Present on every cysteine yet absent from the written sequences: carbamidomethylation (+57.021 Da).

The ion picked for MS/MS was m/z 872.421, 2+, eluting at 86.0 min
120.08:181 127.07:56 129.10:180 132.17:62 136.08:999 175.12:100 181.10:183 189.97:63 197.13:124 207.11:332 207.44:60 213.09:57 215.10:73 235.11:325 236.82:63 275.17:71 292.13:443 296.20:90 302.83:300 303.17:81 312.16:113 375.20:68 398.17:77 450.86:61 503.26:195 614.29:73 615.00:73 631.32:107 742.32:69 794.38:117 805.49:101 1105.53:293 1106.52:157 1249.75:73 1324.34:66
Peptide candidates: {"AYYQLPDVYQGANNK": "99%"}
Modifications: none
Cleavages seen: 7 of 14
Protein match: Lipoprotein protein (PMI0778, B4EVD0)
Residues: 22-36
Organism: Proteus mirabilis
Observed mass: 1742.827 Da
Residues the ladder does not order: A1-Y2, Q4-L5, P6-V8, G11-A12, N13-K15
Annotated peaks: 129.10: y1-H2O, 136.08: Y immonium, 207.11: a2, 213.09: internal PD, 215.10: internal DV, 235.11: b2, 292.13: internal YQ, 312.16: internal PDV, 375.20: y3, 398.17: b3, 503.26: y5, 614.29: y6-NH3, 631.32: y6, 794.38: y7, 1105.53: y10

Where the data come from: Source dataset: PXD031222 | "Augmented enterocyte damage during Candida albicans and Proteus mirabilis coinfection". The study's record names Candida albicans and Proteus mirabilis HI4320. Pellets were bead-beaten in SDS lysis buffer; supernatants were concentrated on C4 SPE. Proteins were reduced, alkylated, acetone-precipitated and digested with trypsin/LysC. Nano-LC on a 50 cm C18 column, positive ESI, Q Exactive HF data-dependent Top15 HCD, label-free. The sample: strain: HI4320; medium: KBM cell culture medium; treatment: none (unconditioned medium); time: 5 h. Cleaved with trypsin. The mass spectrometer was Q Exactive HF.